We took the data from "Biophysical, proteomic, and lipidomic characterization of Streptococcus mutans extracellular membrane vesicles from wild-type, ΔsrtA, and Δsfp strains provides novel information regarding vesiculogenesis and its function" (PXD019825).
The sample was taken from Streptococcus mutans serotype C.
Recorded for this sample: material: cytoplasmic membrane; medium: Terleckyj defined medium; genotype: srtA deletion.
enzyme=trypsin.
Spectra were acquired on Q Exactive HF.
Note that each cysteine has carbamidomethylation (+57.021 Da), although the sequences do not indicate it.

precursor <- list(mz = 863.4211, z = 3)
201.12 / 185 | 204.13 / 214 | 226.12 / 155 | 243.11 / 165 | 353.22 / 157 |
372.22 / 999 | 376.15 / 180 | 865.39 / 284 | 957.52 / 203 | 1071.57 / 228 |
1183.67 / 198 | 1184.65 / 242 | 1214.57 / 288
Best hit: DSDGDGQPDYLQLIADNKATVPQK
Estimated probability: 60%
Next best: anything else, 40%
Fragment ions:
201.12 / 185 (int TV) | 204.13 / 214 (?) | 226.12 / 155 (int QP) | 243.11 / 165 (?) | 353.22 / 157 (?) |
372.22 / 999 (y3+) | 376.15 / 180 (int PDY) | 865.39 / 284 (?) | 957.52 / 203 (y17++) | 1071.57 / 228 (y10+) |
1183.67 / 198 (?) | 1184.65 / 242 (y11+) | 1214.57 / 288 (?)